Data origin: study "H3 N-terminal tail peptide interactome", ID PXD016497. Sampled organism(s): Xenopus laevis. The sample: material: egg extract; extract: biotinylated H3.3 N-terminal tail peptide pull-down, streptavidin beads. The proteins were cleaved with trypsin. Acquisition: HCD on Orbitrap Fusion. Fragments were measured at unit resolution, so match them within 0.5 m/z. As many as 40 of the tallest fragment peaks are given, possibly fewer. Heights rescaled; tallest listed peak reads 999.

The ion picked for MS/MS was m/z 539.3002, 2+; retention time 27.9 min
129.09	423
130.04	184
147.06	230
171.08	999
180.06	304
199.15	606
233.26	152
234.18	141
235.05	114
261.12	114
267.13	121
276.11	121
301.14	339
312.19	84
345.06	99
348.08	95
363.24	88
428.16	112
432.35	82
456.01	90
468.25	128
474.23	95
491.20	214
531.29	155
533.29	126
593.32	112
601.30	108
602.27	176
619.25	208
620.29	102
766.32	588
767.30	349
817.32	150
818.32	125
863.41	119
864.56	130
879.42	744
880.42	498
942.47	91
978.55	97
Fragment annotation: y_1 at 147.06, y_3 at 363.24, y_4 at 491.20, y_5 at 619.25, y_6 at 766.32, y_7 at 879.42, y_8 at 978.55, b_2 at 199.15, b_3 at 312.19, y_1-H2O at 129.09, y_3-H2O at 345.06, y_5-NH3 at 602.27, y_5-H2O^2 at 301.14, a_2 at 171.08, y_5 isotope at 620.29, y_6 isotope at 767.30, y_7 isotope at 880.42
Rank 1: VVIFQQESK
Posterior probability: 99%
Calculated mass: 1076.5866 Da; Mass error: -0.7 ppm; Intensity explained: 66%; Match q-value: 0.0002; Neutral mass: 1076.586 Da